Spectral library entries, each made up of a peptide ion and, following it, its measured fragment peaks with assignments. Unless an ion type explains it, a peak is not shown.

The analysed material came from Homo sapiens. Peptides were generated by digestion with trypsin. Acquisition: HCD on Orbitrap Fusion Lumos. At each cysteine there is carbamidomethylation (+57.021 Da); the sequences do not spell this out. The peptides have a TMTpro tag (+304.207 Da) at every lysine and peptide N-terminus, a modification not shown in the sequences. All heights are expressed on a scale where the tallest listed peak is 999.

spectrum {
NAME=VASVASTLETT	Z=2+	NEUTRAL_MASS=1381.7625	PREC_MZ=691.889
#M/Z,int,annotation
120.066,96,y1
187.144,112,internal-TL-CO
203.103,242,y2-H2O
213.087,108,internal-ET-H2O
215.139,108,internal-TL
221.113,199,y2
231.098,76,internal-ET
243.134,147,internal-LE
344.182,96,internal-TLE
404.284,241,b1
475.321,169,b2
544.342,232,b3-H2O
562.353,607,b3
633.426,89,a4
643.411,183,b4-H2O
661.421,999,b4
732.458,799,b5
801.480,473,b6-H2O
819.490,385,b6
902.527,879,b7-H2O
920.538,335,b7
1015.611,166,b8-H2O
1033.622,104,b8
1162.664,155,b9
}
Estimated confidence: high, 99%

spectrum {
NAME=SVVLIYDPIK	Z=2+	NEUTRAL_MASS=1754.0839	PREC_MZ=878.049
#M/Z,int,annotation
305.214,57,tag ion
392.247,161,b1
451.320,319,y1
463.320,42,a2
473.305,29,b2-H2O
491.315,207,b2
562.388,39,a3
564.405,30,y2
590.384,378,b3
661.457,999,y3
675.473,36,a4
703.468,475,b4
776.484,159,y4
788.557,27,a5
816.552,341,b5
939.547,183,y5
979.614,105,b6
1052.631,98,y6
1094.641,539,b7
1165.715,86,y7
1264.783,48,y8
1304.778,31,b9
}
Estimated confidence: high, 99%